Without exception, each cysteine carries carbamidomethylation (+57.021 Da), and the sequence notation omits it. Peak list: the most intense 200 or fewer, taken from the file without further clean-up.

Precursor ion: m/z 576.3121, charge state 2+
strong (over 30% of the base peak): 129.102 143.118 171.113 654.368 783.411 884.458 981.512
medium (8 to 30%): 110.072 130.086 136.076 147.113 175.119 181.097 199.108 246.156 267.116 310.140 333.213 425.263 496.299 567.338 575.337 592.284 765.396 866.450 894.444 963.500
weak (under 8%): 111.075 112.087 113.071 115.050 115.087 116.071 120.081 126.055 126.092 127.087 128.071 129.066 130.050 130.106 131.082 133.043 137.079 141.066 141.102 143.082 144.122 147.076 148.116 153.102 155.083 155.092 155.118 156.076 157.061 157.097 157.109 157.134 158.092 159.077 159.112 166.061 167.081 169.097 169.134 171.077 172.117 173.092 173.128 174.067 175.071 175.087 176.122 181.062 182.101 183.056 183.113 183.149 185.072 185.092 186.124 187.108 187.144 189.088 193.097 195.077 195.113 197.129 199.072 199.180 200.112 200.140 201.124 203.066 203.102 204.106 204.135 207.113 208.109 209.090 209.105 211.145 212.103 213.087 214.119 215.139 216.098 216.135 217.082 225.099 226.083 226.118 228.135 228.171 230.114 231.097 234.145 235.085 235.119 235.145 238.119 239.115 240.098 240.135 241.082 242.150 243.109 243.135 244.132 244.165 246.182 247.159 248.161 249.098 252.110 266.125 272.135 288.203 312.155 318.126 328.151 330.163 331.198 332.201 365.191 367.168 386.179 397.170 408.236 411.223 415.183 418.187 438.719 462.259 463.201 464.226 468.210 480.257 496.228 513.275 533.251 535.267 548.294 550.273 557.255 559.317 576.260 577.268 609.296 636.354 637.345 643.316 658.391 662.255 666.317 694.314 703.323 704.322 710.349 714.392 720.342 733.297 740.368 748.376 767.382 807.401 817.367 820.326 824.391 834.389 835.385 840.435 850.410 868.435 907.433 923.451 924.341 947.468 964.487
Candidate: AVPTESAAHLR (99%)
Mods: none
Calculated monoisotopic mass: 1150.6095 Da
Error: +0.2 ppm
Share of listed intensity explained: 60%
Measured neutral mass: 1150.610 Da
Order not shown by the fragments: A1-V2
Interpreted peaks:
175.119: y1
288.203: y2
425.263: y3
496.299: y4
567.338: y5
654.368: y6
783.411: y7
884.458: y8
981.512: y9
171.113: b2
157.109: y1-H2O
158.092: y1-NH3
408.236: y3-NH3
636.354: y6-H2O
637.345: y6-NH3
765.396: y7-H2O
866.450: y8-H2O
963.500: y9-H2O
964.487: y9-NH3
153.102: b2-H2O
143.118: a2
115.087: internal AA-CO
131.082: internal SA-CO
141.066: internal SA-H2O
143.082: internal AA
159.077: internal SA
169.134: internal VP-CO
181.097: internal PT-H2O
189.088: internal ES-CO
197.129: internal VP
199.072: internal ES-H2O
199.108: internal PT
203.102: internal TE-CO
209.105: internal AH
212.103: internal SAA-H2O
213.087: internal TE-H2O
217.082: internal ES
230.114: internal SAA
231.097: internal TE
310.140: internal PTE-H2O
328.151: internal PTE
415.183: internal PTES
557.255: internal PTESAA
110.072: H immonium
112.087: R-NH3 immonium
111.075: H immonium isotope
144.122: a2 isotope
172.117: b2 isotope
176.122: y1 isotope
182.101: internal PT-H2O isotope
200.112: internal PT isotope
204.106: internal TE-CO isotope

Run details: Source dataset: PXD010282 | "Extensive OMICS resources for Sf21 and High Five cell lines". The study covers Spodoptera frugiperda and Trichoplusia ni. The sample: strain: Sf21; material: cells; extract: tryptic peptides, high pH reversed-phase prefractionated; method: MaxQuant Andromeda peak list, HCD FTMS. Digested with trypsin. Fragment peaks have been charge-reduced to 1+ wherever their charge could be determined.